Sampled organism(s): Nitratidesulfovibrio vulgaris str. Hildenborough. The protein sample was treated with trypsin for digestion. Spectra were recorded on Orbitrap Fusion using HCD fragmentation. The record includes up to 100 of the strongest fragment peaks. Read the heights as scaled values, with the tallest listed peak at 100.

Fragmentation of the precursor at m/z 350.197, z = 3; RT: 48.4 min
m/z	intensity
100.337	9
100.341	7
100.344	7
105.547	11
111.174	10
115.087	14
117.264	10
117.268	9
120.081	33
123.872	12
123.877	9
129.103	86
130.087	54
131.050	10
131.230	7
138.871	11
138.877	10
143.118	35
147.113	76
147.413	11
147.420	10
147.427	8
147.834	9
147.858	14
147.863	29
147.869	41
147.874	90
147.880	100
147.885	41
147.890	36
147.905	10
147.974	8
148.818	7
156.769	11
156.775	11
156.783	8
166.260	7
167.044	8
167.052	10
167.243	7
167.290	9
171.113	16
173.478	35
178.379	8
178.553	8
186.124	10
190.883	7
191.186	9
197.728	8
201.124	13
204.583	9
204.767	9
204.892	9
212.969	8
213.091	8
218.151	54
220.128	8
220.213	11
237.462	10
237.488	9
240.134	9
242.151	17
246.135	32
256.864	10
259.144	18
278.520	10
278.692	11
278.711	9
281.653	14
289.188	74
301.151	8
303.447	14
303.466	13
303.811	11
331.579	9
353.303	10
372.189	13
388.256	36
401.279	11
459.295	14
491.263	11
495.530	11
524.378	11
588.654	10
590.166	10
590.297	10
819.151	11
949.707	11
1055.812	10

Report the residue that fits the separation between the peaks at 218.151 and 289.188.
The gap comes to 71.037. The residue that fits is alanine (A), residue mass 71.037.

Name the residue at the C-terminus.
K, that is, lysine.

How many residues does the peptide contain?
It contains 11 residues.

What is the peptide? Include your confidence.
AGKDFAAVAAK 99%

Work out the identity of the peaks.
129.103  y1-H2O
147.113  y1
289.188  y3
218.151  y2
130.087  y1-NH3
388.256  y4
120.081  Imm-F
242.151  internal AAV
459.295  y5
201.124  y2-NH3
372.189  b4
590.297  b6
240.134  b3-NH3
301.151  internal GKD

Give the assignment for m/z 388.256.
The signal at m/z 388.256 is annotated y4: the last 4 residues (VAAK), charge 1+.

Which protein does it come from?
Periplasmic chaperone PpiD (DVU_1065, Q72D64), residues 302 to 312.

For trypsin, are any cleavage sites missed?
1 missed, following K3.

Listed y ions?
y1, y2, y3, y4 and y5.